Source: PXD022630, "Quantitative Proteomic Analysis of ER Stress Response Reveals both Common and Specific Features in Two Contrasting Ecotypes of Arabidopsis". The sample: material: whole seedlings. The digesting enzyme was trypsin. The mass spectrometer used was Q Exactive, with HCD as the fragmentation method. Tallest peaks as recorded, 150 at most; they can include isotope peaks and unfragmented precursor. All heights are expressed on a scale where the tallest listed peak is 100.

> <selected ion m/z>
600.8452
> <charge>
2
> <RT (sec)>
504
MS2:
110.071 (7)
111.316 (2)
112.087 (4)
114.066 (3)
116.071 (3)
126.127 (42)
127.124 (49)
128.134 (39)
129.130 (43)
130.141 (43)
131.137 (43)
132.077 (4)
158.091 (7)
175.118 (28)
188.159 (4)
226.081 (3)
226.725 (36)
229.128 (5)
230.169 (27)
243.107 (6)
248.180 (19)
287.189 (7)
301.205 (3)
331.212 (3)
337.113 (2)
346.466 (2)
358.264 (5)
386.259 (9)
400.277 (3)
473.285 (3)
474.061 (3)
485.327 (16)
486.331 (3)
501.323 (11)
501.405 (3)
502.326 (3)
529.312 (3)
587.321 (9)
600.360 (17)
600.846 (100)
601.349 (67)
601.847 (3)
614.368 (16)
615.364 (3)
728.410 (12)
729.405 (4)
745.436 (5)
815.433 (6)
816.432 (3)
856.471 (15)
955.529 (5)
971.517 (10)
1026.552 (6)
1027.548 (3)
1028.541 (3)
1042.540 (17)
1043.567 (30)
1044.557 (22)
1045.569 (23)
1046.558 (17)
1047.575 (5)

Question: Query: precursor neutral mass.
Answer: Using (m/z − 1.00728) × 2, the mass is 1199.676 Da.

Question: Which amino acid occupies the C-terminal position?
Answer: Arginine, symbol R.

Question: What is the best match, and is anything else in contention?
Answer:
#1 [+229.1629]-GVVENQVAR | very strong

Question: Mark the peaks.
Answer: Imm-R-NH3 at 112.087 | reporter ion at 126.127 | reporter ion at 127.124 | reporter ion at 128.134 | reporter ion at 129.130 | reporter ion at 130.141 | reporter ion at 131.137 | y1-NH3 at 158.091 | y1 at 175.118 | y2-NH3 at 229.128 | intact tag at 230.169 | b1 at 287.189 | a2 at 358.264 | b2 at 386.259 | y4 at 473.285 | b3 at 485.327 | b3 M+1 at 486.331 | y5 at 587.321 | parent²⁺ at 600.846 | parent²⁺ M+1 at 601.349 | parent²⁺ M+2 at 601.847 | b4 at 614.368 | b4 M+1 at 615.364 | b5 at 728.410 | b5 M+1 at 729.405 | y7 at 815.433 | y7 M+1 at 816.432 | b6 at 856.471 | b7 at 955.529

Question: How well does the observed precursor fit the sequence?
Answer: Expected m/z 600.8485; deviation -5.6 ppm.

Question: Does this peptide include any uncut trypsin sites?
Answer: Missed cleavages: none.

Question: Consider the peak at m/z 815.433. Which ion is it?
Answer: Assignment for m/z 815.433: y7, i.e. the last 7 residues (VENQVAR), charge 1+.